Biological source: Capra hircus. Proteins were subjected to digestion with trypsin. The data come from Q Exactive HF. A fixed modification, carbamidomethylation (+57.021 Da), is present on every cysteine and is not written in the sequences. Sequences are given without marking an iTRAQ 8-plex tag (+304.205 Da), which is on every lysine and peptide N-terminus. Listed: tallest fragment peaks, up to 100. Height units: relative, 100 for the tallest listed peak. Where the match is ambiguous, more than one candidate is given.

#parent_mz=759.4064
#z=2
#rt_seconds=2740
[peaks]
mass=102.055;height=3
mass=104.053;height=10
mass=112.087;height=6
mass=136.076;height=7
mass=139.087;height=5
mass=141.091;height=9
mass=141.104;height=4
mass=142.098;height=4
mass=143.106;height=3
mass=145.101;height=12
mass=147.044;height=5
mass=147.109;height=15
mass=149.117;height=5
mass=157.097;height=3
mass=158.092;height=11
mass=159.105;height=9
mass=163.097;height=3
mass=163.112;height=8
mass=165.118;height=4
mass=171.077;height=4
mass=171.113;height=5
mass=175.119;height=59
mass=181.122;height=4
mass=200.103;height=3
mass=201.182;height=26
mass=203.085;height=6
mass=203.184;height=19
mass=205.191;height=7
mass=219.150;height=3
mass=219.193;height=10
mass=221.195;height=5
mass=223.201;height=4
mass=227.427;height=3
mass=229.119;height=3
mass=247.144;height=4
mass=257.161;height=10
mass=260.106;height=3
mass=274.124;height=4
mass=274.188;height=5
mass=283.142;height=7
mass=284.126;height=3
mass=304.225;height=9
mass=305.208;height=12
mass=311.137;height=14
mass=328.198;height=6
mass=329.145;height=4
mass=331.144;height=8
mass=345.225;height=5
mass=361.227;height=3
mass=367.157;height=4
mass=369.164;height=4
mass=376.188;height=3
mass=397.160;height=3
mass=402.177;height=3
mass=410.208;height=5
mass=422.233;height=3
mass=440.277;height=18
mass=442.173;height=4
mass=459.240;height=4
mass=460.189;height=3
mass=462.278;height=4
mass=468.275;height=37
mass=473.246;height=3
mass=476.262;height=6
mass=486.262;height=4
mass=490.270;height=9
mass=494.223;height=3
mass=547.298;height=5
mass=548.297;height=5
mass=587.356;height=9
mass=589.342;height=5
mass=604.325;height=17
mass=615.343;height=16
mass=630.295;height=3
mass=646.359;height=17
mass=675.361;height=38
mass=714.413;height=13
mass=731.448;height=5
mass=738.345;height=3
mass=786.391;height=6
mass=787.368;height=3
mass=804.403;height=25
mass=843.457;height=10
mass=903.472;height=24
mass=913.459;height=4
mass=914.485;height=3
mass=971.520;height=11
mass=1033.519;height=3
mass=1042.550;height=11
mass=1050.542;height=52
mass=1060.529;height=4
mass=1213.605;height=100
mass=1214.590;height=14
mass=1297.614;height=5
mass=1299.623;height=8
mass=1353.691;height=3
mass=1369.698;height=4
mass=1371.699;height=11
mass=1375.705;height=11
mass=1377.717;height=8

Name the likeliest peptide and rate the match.
1. YFVEAGAMAVR (0.99)

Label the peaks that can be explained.
102.055 imm(E); 104.053 imm(M); 112.087 imm(R-17); 136.076 imm(Y); 158.092 y1-17; 171.113 internal AV; 175.119 y1; 200.103 internal AGA; 203.085 internal AM; 219.150 internal FV-28; 229.119 internal VE; 247.144 internal FV; 257.161 y2-17; 260.106 internal GAM; 274.124 internal AMA; 274.188 y2; 328.198 y3-17; 329.145 internal EAGA; 331.144 internal AGAM; 345.225 y3; 376.188 internal FVE; 440.277 a1; 459.240 y4-17; 468.275 b1; 476.262 y4; 547.298 y5; 587.356 a2; 604.325 y6; 615.343 b2; 675.361 y7; 714.413 b3; 786.391 y8-18; 804.403 y8; 843.457 b4; 903.472 y9; 914.485 b5; 971.520 b6; 1033.519 y10-17; 1042.550 b7; 1050.542 y10